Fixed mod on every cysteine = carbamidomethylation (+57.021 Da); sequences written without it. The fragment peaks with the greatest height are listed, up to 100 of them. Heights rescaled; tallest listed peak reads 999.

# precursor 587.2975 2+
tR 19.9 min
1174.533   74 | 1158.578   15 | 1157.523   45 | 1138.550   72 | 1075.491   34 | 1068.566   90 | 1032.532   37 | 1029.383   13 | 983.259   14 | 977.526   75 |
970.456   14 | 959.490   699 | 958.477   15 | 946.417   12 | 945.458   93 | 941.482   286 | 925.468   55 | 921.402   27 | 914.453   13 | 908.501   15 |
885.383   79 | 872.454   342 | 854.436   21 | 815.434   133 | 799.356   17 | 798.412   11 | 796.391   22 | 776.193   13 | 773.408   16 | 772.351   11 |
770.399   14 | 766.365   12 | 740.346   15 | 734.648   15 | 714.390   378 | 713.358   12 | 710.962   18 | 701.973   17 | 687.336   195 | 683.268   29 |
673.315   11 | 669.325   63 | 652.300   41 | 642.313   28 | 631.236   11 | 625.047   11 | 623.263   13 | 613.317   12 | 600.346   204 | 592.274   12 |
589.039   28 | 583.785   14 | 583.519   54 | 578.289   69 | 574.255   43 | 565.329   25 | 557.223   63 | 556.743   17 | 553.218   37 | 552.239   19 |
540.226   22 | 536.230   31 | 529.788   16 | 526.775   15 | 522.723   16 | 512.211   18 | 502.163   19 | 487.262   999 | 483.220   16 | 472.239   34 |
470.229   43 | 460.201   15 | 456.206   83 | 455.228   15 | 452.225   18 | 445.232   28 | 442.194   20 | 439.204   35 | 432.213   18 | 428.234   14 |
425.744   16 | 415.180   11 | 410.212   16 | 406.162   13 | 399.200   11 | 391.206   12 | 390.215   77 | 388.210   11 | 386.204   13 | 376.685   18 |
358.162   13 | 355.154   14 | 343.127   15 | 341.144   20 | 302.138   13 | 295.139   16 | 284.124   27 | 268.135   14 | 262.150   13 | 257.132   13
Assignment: DVSGTNLPGASR (almost certain, 99%)
Modified residues: none | Formula: C47H80N16O19 | Mass error: +1.6 ppm | Intensity explained: 66% | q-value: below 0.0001 | Measured neutral mass: 1172.580 Da | Order not shown by the fragments: G9-A10, S11-R12
Fragment ions: 262.150 is y2; 284.124 is b3-H2O; 302.138 is b3; 341.144 is b4-H2O; 386.204 is int. GTNL; 390.215 is y4; 442.194 is b5-H2O; 460.201 is b5; 470.229 is y5-NH3; 487.262 is y5; 529.788 is y11++; 557.223 is b6-NH3; 574.255 is b6; 578.289 is prec-H2O++; 600.346 is y6; 669.325 is b7-H2O; 687.336 is b7; 714.390 is y7; 766.365 is b8-H2O; 798.412 is y8-NH3; 815.434 is y8; 854.436 is y9-H2O; 872.454 is y9; 941.482 is y10-H2O; 959.490 is y10

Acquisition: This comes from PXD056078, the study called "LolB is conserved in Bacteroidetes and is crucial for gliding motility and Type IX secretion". Organism of origin: Flavobacterium johnsoniae. The protein sample was treated with trypsin for digestion. The mass spectrometer was timsTOF Pro.